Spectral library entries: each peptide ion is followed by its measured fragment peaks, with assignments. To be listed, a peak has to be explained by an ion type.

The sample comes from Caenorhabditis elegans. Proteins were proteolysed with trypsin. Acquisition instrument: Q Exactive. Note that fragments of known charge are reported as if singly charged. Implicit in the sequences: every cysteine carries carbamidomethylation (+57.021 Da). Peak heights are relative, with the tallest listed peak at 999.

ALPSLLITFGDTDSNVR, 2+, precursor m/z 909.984
<peaks>
167.081:88 internal-PS-18
175.118:91 y1
185.092:58 internal-PS
201.124:40 internal-SL
280.165:204 internal-LPS-18
298.175:251 internal-LPS
411.258:239 internal-LPSL
464.286:63 b5-18
475.259:92 y4
482.296:90 b5
524.341:63 internal-PSLLI
567.386:47 a6
595.381:79 b6
691.336:114 y6
806.356:38 y7
863.389:327 y8
1010.462:223 y9
1111.500:999 y10
1224.585:338 y11
1337.650:195 y12
</peaks>
How sure: 99%

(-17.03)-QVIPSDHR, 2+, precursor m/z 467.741
<peaks>
157.097:31 internal-PS-28
175.071:20 internal-SD-28
175.119:135 y1
185.091:17 internal-PS
203.066:31 internal-SD
300.118:40 internal-PSD
312.178:329 y2
427.203:26 y3
514.236:69 y4
611.289:999 y5
</peaks>
How sure: 99%

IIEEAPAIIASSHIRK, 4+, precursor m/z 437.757
<peaks>
141.101:97 internal-AP-28
147.112:104 y1
157.134:432 internal-AI-28
169.097:160 internal-AP
185.128:155 internal-AI
199.180:378 a2
215.139:91 internal-IE-28
227.175:180 b2
243.133:27 internal-IE
259.092:69 internal-EE
282.180:123 internal-PAI
298.211:40 internal-AII
303.212:26 y2
312.118:23 internal-EEA-18
320.696:23 y5^2
330.129:148 internal-EEA
416.295:40 y3
443.210:85 internal-IEEA
447.271:29 y8-18^2
485.259:47 b4
553.357:90 y4
556.298:159 b5
727.418:383 y6
798.457:999 y7
911.541:699 y8
1024.625:273 y9
1095.663:230 y10
1192.714:519 y11
</peaks>
How sure: 99%

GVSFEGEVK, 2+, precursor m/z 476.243
<peaks>
147.113:175 y1
157.097:348 b2
226.119:34 b3-18
244.129:53 b3
246.181:200 y2
298.102:43 internal-EGE-18
316.114:67 internal-EGE
364.151:32 internal-SFE
373.188:51 b4-18
391.197:37 b4
432.246:280 y4
463.182:38 internal-FEGE
543.281:76 y5-18
708.356:224 y6
777.376:32 y7-18
795.388:999 y7
</peaks>
How sure: 99%

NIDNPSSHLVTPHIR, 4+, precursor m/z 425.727
<peaks>
175.119:448 y1
200.139:999 a2
213.133:161 y3^2
261.661:637 y4^2
338.182:745 internal-SHL
522.317:563 y4
573.823:134 y10^2
613.336:138 y11-18^2
622.347:226 y11^2
623.364:765 y5
722.424:293 y6
1243.688:230 y11
</peaks>
How sure: 99%